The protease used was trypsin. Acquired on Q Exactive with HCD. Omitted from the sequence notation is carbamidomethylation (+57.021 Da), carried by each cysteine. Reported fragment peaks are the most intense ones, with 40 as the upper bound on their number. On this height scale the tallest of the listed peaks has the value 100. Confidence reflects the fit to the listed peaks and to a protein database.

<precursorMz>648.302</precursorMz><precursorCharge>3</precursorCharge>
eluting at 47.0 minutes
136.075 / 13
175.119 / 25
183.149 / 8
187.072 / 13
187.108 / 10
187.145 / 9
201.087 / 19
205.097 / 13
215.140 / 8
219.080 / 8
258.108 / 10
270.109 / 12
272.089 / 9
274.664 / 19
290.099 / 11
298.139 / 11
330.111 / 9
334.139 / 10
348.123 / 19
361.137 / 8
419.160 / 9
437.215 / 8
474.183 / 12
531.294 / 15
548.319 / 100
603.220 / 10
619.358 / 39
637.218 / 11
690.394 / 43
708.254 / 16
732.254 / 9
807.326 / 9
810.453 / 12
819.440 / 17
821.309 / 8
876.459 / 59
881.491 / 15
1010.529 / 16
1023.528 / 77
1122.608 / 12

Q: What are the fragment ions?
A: 175.119 is y_1 +R; 548.319 is y_4 +PYL; 274.664 is y_4++; 619.358 is y_5 +A; 690.394 is y_6 +A; 819.440 is y_7 +E; 876.459 is y_8 +G; 1023.528 is y_9 +F; 1122.608 is y_10 +V; 201.087 is b_2 +(ac)-AS; 474.183 is b_5 +SDA; 603.220 is b_6 +E; 821.309 is b_8 +M(ox)A; 531.294 is y_4-NH3; 270.109 is b_3-H2O; 732.254 is b_7-H2O; 187.072 is internal DA; 205.097 is internal FG; 219.080 is internal M(ox)A; 258.108 is internal GEA; 272.089 is internal SSD-H2O; 290.099 is internal SSD; 330.111 is internal AEM(ox)-H2O; 334.139 is internal FGE; 348.123 is internal AEM(ox); 361.137 is internal SSDA; 419.160 is internal AEM(ox)A; 136.075 is imm. Y

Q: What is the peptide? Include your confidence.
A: (ac)-ASSDAEM(ox)AVFGEAAPYLR
ID confidence: 99%
Could also be: none

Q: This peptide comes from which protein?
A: MYH8 (Celaphus_00001031, A0A212DAY2, Cervus elaphus), residues 3 to 20; it is shared, with other genes numbering 5.